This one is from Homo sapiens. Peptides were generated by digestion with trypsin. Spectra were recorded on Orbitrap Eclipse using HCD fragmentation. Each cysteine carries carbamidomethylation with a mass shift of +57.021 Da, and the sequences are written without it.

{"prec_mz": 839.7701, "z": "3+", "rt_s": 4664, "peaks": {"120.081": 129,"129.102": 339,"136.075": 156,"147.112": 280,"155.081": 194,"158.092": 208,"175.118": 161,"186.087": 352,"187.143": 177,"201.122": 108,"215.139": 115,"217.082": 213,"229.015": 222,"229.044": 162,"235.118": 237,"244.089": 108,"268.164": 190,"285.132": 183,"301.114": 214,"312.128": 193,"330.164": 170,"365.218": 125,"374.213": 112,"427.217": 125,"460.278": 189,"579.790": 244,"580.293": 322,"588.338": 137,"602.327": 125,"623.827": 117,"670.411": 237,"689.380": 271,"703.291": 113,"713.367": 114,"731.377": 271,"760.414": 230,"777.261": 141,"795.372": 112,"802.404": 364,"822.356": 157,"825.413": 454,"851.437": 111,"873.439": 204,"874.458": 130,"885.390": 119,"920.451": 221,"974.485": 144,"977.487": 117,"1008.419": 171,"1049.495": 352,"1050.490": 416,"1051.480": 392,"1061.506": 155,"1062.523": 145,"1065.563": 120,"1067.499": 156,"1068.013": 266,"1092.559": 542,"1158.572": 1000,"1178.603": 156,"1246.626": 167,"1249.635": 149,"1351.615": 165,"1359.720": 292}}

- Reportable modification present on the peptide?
  No modification to report.

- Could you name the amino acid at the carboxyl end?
  Residue: arginine (R).

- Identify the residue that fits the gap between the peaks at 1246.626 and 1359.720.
  The spacing comes out at 113.094. That corresponds to leucine or isoleucine (L/I), residue mass 113.084.

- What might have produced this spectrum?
  TLSVSEHAPGLPGLPSTAAEVEAQR
ID confidence: high
Other candidates: nothing close

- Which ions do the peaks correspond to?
  y11 at 1158.572, b11 at 1092.559, b8 at 825.413, y7 at 802.404, y11++ isotope at 580.293, b14 at 1359.720, y11++ at 579.790, y1-NH3 at 158.092, y8 at 873.439, int. PGL at 268.164, a2 at 187.143, b13 at 1246.626, y1 at 175.118, y10 at 1061.506, y9 at 974.485, int. PGLP at 365.218, y5 at 602.327, b13++ at 623.827, b2 at 215.139, y14++ at 713.367, y3 at 374.213

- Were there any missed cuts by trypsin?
  No missed cleavages.

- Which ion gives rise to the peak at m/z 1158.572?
  The identity of the m/z 1158.572 peak is y11: the last 11 residues (PSTAAEVEAQR), charge 1+.

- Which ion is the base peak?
  Identity of m/z 1158.572: y11 - the last 11 residues (PSTAAEVEAQR), charge 1+.

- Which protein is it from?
  3',5'-cyclic-AMP phosphodiesterase 4A (PDE4A, P27815), residues 826 to 850.